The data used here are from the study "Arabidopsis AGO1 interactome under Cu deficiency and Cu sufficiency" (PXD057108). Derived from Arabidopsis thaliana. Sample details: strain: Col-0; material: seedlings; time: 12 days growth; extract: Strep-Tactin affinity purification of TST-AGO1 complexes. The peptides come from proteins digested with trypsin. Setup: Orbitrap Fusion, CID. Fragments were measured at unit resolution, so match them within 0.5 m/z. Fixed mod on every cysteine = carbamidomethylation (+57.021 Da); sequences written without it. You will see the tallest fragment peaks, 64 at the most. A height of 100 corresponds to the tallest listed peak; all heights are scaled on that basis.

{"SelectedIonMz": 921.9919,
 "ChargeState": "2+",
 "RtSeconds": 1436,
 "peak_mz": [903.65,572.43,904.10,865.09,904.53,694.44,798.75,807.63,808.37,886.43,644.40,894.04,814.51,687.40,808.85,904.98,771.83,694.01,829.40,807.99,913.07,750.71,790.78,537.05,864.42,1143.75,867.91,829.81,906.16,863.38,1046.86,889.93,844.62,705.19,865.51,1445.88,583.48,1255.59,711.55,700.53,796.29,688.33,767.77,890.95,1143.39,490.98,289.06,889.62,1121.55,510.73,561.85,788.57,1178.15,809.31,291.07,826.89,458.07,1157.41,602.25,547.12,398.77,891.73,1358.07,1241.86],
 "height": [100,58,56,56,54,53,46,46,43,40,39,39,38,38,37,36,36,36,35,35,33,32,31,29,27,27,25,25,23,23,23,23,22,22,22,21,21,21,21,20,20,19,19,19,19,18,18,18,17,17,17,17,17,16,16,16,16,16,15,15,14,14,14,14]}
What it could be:
1. GKIVSSGAPQTSKDGPTGR (0.90)
Modified residues: none
Mass error: +5.3 ppm
Explained intensity: 12%
Bond coverage: 5 of 18
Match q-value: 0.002
Residues the ladder does not order: G1-K2, I3-V4, G7-A8, P9-K13, D14-R19
Peak labels:
b6	572.43
y6	602.25
b8	700.53
y17(2+)	829.40
precursor-H2O(2+)	913.07
y11	1143.75
b13	1241.86
y15	1445.88